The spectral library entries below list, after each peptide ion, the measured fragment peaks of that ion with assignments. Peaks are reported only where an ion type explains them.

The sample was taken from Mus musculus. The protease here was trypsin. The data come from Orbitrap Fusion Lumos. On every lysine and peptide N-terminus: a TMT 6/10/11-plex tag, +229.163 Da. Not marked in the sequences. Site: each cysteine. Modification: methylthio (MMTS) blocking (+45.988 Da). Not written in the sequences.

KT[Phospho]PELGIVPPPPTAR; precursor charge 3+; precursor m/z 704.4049
175.118 7 y(1)
230.169 29 cleaved tag
271.157 6 y(5)^2+
319.684 7 y(6)^2+
335.736 100 b(2)-98^2+
368.210 18 y(7)^2+
384.724 26 b(2)^2+
448.783 7 b(4)-98^2+
497.771 9 b(4)^2+
505.322 6 b(5)-98^2+
533.835 21 b(6)-98^2+
541.307 12 y(5)
582.824 14 b(6)^2+
590.377 22 b(7)-98^2+
638.361 16 y(6)
639.912 22 b(8)-98^2+
670.464 13 b(2)-98
671.746 22 parent-98^3+
688.900 16 b(8)^2+
718.386 8 y(7)-17
735.413 77 y(7)
834.482 13 y(8)
1004.585 15 y(10)
1117.671 8 y(11)
1343.764 56 y(13)
Match probability: 99%

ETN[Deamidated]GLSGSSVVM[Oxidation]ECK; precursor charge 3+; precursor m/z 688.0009
230.170 36 cleaved tag
247.110 11 internal VM[Oxidation]
369.179 17 y(4)-64^2+
376.275 60 y(1)
401.178 18 y(4)^2+
418.713 13 y(5)-64^2+
450.713 10 y(5)^2+
460.260 10 b(2)
525.272 81 y(2)
575.287 54 b(3)
632.308 45 b(4)
636.304 15 y(3)-18
654.315 100 y(3)
717.397 12 a(5)
737.352 86 y(4)-64
745.392 78 b(5)
801.350 66 y(4)
832.424 28 b(6)
836.419 68 y(5)-64
889.445 30 b(7)
900.418 37 y(5)
958.467 14 b(8)-18
976.477 20 b(8)
1035.515 11 a(9)
1045.499 90 b(9)-18
1063.509 58 b(9)
1134.582 14 a(10)
1144.568 15 b(10)-18
1162.577 44 b(10)
1261.645 13 b(11)
Match probability: 99%

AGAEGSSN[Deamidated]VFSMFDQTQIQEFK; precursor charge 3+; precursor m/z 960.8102
120.080 57 imm F
212.103 10 internal QT-18
230.113 18 internal QT
230.170 93 cleaved tag
240.097 22 internal QE-18
258.108 19 internal QE
376.275 90 y(1)
429.265 17 b(3)
523.344 67 y(2)
558.308 29 b(4)
615.330 27 b(5)
652.386 46 y(3)
702.362 14 b(6)
763.422 14 y(4)-17
780.444 63 y(4)
893.529 29 y(5)
904.419 100 b(8)
1003.488 50 b(9)
1021.587 13 y(6)
1122.638 11 y(7)
1123.635 11 y(7) iso1
1150.557 24 b(10)
1151.559 29 b(10) iso1
1219.580 23 b(11)-18
1237.588 20 b(11)
1368.624 13 b(12)
Match probability: 98%